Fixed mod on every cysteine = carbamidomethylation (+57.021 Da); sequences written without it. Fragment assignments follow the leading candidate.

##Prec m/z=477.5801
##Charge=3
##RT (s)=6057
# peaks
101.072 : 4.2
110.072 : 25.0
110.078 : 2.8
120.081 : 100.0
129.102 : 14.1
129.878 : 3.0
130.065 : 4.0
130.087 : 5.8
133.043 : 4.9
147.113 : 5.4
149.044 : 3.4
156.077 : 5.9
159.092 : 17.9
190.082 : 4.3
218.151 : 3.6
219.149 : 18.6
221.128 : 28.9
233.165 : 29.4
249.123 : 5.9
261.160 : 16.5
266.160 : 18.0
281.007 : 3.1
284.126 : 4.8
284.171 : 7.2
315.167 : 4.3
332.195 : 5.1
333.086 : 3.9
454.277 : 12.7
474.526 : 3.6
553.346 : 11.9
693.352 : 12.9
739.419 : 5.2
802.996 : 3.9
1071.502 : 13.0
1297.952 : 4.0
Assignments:
- 110.072: immonium H
- 120.081: immonium F
- 129.102: y1-H2O
- 130.087: y1-NH3
- 133.043: immonium C(cam)
- 147.113: y1
- 159.092: immonium W
- 233.165: a2
- 261.160: b2
- 266.160: y2-H2O
- 284.171: y2
- 333.086: internal N(+0.98)GC
- 454.277: y4
- 553.346: y5
- 739.419: y6
- 1071.502: y9
First choice: IFVN(+0.98)GCWVGIHK
Confidence: 0.99
Also possible: none in contention
PTMs: deamidation on N4
Molecular formula: C67H99N17O16S
Monoisotopic mass: 1429.7176 Da
Error: +0.6 ppm
Explained intensity: 70%
Backbone bonds with an ion: 7 of 11
Protein match: DNA-directed RNA polymerase II subunit RPB2 (POLR2B, P30876)
Residues: 567-578
Taxon: Homo sapiens

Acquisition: This sample is of Homo sapiens origin. Conditions of this sample: strain: primary human umbilical vein endothelial cells (HUVEC); material: cells; extract: nuclear protein fraction; treatment: untreated control; method: Q Exactive, data-dependent label-free. Digestion was done with trypsin. These are HCD spectra.